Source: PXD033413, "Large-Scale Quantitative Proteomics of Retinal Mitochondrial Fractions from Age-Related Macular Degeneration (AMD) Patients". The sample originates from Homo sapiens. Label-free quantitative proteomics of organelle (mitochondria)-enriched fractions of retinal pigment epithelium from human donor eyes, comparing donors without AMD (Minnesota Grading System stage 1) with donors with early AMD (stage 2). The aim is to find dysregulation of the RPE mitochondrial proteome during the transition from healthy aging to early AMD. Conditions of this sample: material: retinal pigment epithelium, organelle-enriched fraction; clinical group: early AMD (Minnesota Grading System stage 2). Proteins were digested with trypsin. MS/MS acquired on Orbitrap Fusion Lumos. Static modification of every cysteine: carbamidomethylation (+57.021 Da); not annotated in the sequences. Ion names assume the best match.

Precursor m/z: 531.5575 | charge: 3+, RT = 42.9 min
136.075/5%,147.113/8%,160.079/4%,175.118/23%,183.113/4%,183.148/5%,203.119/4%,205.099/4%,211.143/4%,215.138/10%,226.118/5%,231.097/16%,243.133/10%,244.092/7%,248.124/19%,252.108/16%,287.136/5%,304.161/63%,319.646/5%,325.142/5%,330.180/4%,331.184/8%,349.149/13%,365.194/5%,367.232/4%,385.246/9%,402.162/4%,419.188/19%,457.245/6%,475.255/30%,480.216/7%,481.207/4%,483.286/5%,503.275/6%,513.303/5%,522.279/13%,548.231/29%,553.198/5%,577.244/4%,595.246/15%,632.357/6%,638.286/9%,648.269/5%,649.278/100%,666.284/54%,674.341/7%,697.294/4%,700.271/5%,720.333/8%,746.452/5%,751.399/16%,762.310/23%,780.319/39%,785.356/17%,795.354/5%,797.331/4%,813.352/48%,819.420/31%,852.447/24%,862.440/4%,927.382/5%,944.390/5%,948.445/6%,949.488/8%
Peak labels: 175.118 (y1+ +R), 304.161 (y2+ +E), 419.188 (y3+ +D), 548.231 (y4+ +E), 649.278 (y5+ +T), 325.142 (y5++), 780.319 (y6+ +M), 927.382 (y7+ +F), 252.108 (b3+ +GGH), 365.194 (b4+ +I), 480.216 (b5+ +N[+0.9840]), 595.246 (b6+ +D), 666.284 (b7+ +A), 813.352 (b8+ +F), 944.390 (b9+ +M), 287.136 (y2-NH3+), 402.162 (y3-NH3+), 762.310 (y6-H2O+), 648.269 (b7-H2O+), 638.286 (a7+), 785.356 (a8+), 231.097 (internal TE)
Best hit: GGHIN[+0.9840]DAFMTEDER (0.99)
PTMs: deamidation on N5
Monoisotopic mass: 1591.6573 Da
Explained intensity: 60%
Cleavages seen: 11 of 13
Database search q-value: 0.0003
Observed mass: 1591.651 Da
Stretches of unproven order: G1-H3